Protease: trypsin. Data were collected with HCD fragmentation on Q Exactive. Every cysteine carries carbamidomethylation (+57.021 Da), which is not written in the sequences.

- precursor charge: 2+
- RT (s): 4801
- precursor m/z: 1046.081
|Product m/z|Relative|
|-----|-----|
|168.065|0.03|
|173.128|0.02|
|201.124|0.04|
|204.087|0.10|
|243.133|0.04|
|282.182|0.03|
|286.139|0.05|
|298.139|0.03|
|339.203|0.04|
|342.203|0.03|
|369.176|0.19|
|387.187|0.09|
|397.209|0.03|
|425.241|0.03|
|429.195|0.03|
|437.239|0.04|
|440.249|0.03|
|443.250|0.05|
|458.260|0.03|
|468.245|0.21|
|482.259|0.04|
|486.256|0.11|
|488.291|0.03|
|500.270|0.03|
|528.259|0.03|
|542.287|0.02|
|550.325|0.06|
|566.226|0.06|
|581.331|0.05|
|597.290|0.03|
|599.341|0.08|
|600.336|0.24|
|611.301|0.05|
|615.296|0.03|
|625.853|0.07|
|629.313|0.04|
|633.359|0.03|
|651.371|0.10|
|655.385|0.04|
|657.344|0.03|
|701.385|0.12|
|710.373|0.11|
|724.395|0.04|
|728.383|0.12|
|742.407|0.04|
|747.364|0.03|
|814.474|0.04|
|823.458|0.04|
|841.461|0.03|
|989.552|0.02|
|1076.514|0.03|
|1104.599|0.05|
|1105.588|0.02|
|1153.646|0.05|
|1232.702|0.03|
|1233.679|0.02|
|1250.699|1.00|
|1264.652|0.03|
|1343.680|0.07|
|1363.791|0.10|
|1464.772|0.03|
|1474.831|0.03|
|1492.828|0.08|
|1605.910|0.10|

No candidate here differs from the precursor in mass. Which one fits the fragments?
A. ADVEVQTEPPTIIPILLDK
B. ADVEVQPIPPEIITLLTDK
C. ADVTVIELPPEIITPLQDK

Option C, ADVTVIELPPEIITPLQDK.

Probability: 99%
Identified fragments:
internal VT-CO 173.13
internal VT 201.12
internal IE 243.13
b3 286.14
internal PLQ 339.20
internal VIE 342.20
b4-H2O 369.18
b4 387.19
internal ELPP 437.24
internal TPLQ 440.25
internal TVIE 443.25
a5 458.26
b5-H2O 468.25
b5 486.26
internal PPEII 550.33
b6-H2O 581.33
b6 599.34
y5 600.34
y11 2+ 625.85
internal PPEIIT 651.37
y6 701.39
b7-H2O 710.37
b7 728.38
y7 814.47
b8-H2O 823.46
b8 841.46
y10 1153.65
y11-NH3 1233.68
y11 1250.70
y12 1363.79
y13 1492.83
y14 1605.91